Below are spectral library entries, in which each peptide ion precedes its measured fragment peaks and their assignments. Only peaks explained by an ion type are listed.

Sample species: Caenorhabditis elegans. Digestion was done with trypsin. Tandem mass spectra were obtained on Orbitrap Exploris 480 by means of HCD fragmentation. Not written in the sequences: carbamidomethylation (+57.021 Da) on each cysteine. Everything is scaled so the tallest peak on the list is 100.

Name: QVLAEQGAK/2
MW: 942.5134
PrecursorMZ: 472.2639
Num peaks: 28
129.102 24 y1-H2O
130.085 8 y1-NH3
147.112 20 y1
157.133 8 LA-CO internal
185.128 9 LA internal
200.138 53 a2
201.085 6 AE internal
210.123 24 b2-H2O
211.107 6 b2-NH3
218.149 6 y2
228.132 15 b2
275.169 18 y3
323.206 8 b3-H2O
324.191 19 b3-NH3
358.696 11 y7++
386.204 8 y4-NH3
394.243 4 b4-H2O
403.229 14 y4
463.256 94 parent-H2O++
514.261 8 y5-H2O
523.285 5 b5-H2O
532.269 41 y5
585.294 4 y6-H2O
603.306 95 y6
708.364 11 b7-H2O
716.390 100 y7
779.401 4 b8-H2O
815.448 6 y8
Probability correct: 0.99

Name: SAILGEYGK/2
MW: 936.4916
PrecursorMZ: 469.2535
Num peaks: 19
129.101 19 y1-H2O
130.085 6 y1-NH3
131.081 60 a2
136.075 31 immonium Y
147.112 13 y1
159.076 43 b2
186.123 5 y2-H2O
199.179 23 IL-CO internal
204.133 26 y2
227.174 7 IL internal
272.159 35 b3
300.154 8 LGE internal
350.131 3 GEY internal
367.195 38 y3
463.217 3 LGEY internal
496.236 5 y4
553.259 94 y5
666.342 100 y6
779.425 37 y7
Probability correct: 0.99

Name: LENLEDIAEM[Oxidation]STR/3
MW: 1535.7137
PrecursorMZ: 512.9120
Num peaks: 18
175.118 30 y1
200.139 42 NL-CO internal
215.138 43 a2
228.133 34 NL internal
243.133 35 b2
357.174 65 b3
363.196 60 y3
442.261 22 a4
446.234 56 y4-CH4SO
470.258 27 b4
510.232 64 y4
575.279 69 y5-CH4SO
599.303 24 b5
639.272 65 y5
646.312 76 y6-CH4SO
697.302 24 b6-NH3
710.311 100 y6
714.329 68 b6
Probability correct: 0.99

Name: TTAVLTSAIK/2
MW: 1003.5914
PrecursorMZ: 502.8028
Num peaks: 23
129.101 17 y1-H2O
130.086 59 y1-NH3
143.117 15 AV-CO internal
147.112 23 y1
159.075 10 SA internal
171.111 10 AV internal
173.091 10 TA internal
175.106 75 a2
185.091 49 b2-H2O
203.102 52 b2
215.139 7 LT internal
256.128 43 b3-H2O
260.195 16 y2
274.139 15 b3
331.232 7 y3
355.195 7 b4-H2O
373.204 16 b4
418.263 12 y4
519.311 32 y5
632.395 67 y6
731.462 47 y7
802.498 100 y8
903.548 8 y9
Probability correct: 0.99

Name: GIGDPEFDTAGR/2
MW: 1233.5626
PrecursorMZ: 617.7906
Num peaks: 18
120.080 6 immonium F
143.117 77 a2
171.112 27 b2
175.118 15 y1
199.107 5 PE-CO internal
217.080 4 DT internal
227.101 11 PE internal
228.133 10 b3
343.154 8 b4
404.225 10 y4
446.709 49 y8++
519.250 10 y5
608.780 7 parent-H2O++
666.319 24 y6
795.359 12 y7
892.418 100 y8
1007.443 4 y9
1064.456 28 y10
Probability correct: 0.99